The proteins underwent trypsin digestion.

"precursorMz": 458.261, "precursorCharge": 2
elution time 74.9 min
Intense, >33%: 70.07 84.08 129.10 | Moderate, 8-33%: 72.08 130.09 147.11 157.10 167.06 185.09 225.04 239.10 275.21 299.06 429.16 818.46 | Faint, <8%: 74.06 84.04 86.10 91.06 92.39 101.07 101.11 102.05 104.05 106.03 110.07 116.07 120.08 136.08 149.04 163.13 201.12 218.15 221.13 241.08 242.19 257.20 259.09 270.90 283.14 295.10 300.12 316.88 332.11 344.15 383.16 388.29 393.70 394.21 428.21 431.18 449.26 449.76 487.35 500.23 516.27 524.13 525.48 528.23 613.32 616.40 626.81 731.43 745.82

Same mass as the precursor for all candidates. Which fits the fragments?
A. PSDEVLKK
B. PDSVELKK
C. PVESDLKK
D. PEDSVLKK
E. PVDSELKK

Answer: A
The b and y ion matches total 11 for A, 7 for B, 5 for C, 7 for D and 5 for E.

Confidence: secure
Peak annotations:
| m/z | ion |
|---|---|
| 70.07 | imm(P) |
| 72.08 | imm(V) |
| 84.04 | imm(E-H2O) |
| 84.08 | imm(K-NH3) |
| 86.10 | imm(L/I) |
| 101.11 | imm(K) |
| 102.05 | imm(E) |
| 129.10 | y1-H2O+ |
| 130.09 | y1-NH3+ |
| 147.11 | y1+ |
| 157.10 | a2+ |
| 185.09 | b2+ |
| 242.19 | internal LK |
| 257.20 | y2-H2O+ |
| 275.21 | y2+ |
| 300.12 | b3+ |
| 332.11 | internal SDE |
| 344.15 | internal DEV |
| 388.29 | y3+ |
| 429.16 | b4+ |
| 431.18 | internal SDEV |
| 487.35 | y4+ |
| 500.23 | a5+ |
| 528.23 | b5+ |
| 616.40 | y5+ |
| 731.43 | y6+ |
| 818.46 | y7+ |